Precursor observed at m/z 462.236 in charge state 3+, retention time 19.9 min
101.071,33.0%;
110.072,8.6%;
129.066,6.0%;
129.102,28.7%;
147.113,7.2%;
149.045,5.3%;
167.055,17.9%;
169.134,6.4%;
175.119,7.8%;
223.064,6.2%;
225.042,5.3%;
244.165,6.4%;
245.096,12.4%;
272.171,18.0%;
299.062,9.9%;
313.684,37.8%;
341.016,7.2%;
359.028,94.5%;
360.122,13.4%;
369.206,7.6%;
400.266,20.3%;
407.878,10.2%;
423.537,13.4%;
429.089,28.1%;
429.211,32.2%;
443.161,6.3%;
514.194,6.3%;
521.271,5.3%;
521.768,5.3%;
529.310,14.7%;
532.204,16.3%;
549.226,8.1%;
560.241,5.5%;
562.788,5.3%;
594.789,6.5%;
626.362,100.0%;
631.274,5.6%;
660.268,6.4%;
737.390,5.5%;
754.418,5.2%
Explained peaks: 175.119 y(1), 272.171 y(2), 400.266 y(3), 529.310 y(4), 626.362 y(5), 313.684 y(5)++, 754.418 y(6), 521.271 y(9)++, 594.789 y(10)++, 429.211 y(11)+++, 560.241 b(5), 631.274 b(6), 737.390 y(6)-NH3, 562.788 y(10)-CH4SO++, 169.134 a(2), 360.122 int(PM[+15.9949]D), 532.204 int(PM[+15.9949]DTA), 660.268 int(PM[+15.9949]DTAQ), 101.071 immonium Q, 521.768 y(9)++ M+1
Possible sequences:
1) VPM[+15.9949]DTAQPEKPR 99%
Modified residues: oxidation on M3
Molecular formula: C58H97N17O20S
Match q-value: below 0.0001
Protein match: Negative elongation factor E (Nelf-E, P92204)
Position in protein: 152-163
Taxon: Drosophila melanogaster
Precursor neutral mass: 1383.686 Da
Order not fixed by the main ion series: D4-T5

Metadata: Species sampled: Drosophila melanogaster. Protease used: trypsin. Precursors were fragmented using HCD; instrument: Q Exactive.